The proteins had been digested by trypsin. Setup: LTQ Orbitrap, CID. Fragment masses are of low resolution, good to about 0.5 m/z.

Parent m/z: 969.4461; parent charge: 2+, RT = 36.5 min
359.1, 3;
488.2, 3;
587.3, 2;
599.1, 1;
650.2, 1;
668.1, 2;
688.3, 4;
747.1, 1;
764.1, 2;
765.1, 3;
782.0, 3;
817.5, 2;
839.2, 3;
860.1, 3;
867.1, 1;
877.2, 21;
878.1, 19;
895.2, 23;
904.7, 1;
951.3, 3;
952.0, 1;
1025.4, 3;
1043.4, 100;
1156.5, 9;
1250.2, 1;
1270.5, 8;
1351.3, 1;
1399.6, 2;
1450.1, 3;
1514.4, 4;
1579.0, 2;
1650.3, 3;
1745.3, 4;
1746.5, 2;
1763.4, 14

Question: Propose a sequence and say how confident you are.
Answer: EMYDENLPEETVEAIR
Reliability: 0.99

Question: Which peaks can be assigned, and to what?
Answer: {"1043.4": "y9", "895.2": "b7", "877.2": "b7-H2O", "1763.4": "b15", "1156.5": "y10", "1270.5": "y11", "688.3": "y6", "1514.4": "y13", "839.2": "y14++", "1025.4": "y9-H2O", "765.1": "b6-NH3", "782.0": "b6", "359.1": "y3", "488.2": "y4", "1399.6": "y12", "587.3": "y5", "764.1": "b6-H2O", "668.1": "b5", "1250.2": "b10", "1351.3": "b11"}

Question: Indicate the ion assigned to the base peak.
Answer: m/z 1043.4 is y9: the last 9 residues (PEETVEAIR), charge 1+.

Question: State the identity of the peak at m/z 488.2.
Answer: The signal at m/z 488.2 corresponds to y4, namely the last 4 residues (EAIR), charge 1+.

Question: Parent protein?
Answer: isocitrate dehydrogenase (NADP(+)) (icd, Q9HNZ7, Halobacterium salinarum), residues 76 to 91.

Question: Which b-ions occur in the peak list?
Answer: b5, b6, b7, b10, b11 and b15.